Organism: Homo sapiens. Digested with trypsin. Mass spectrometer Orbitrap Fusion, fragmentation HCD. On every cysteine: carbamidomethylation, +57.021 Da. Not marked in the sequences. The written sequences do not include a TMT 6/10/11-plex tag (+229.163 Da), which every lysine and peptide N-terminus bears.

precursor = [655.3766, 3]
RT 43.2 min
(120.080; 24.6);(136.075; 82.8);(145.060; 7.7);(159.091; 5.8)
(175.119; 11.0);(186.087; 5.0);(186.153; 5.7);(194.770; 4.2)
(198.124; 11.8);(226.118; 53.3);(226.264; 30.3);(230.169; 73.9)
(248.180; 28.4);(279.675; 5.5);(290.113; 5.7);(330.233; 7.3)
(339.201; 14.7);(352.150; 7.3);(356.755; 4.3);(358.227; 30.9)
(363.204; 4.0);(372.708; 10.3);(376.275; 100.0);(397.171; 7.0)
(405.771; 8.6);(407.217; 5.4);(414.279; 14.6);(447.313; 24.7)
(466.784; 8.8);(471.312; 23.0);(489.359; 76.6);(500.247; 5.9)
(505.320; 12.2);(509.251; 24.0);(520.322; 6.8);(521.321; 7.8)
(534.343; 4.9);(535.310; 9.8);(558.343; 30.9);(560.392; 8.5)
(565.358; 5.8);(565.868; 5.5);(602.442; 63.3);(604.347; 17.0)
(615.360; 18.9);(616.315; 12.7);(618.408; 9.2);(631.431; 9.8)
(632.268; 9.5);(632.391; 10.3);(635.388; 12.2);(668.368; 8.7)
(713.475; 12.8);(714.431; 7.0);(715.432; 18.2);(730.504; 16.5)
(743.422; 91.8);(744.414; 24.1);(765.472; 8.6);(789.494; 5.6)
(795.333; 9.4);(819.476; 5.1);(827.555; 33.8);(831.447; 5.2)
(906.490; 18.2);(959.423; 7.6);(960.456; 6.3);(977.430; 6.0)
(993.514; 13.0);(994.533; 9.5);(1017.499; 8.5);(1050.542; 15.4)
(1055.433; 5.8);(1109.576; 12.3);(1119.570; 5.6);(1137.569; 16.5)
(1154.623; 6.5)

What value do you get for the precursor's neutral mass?
With 1.00728 as the proton mass, (m/z − 1.00728) × 3 = 1963.108 Da.

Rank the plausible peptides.
QISGQYSGSPQLLK (firm, 99%)

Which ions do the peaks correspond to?
y1 (376.28); b5 (743.42); immonium Y (136.08); y2 (489.36); intact tag (230.17); y3 (602.44); internal PQ (226.12); y5 (827.56); b1 (358.23); b3 (558.34); b2 (471.31); b4 (615.36); a5 (715.43); b6 (906.49); y4 (730.50); b9 (1137.57); b8 (1050.54); internal PQL (339.20); y5²⁺ (414.28); b7 (993.51); y4-NH3 (713.48); a9 (1109.58); internal PQ-CO (198.12); y5-NH3²⁺ (405.77); internal SG (145.06); a1 (330.23); b9-H2O (1119.57); internal GQ (186.09)

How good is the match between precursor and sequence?
Theoretical m/z 655.3788; mass error -3.3 ppm.

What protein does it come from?
Dedicator of cytokinesis protein 7 (DOCK7, Q96N67), residues 22 to 35.

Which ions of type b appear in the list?
b1, b2, b3, b4, b5, b6, b7, b8 and b9.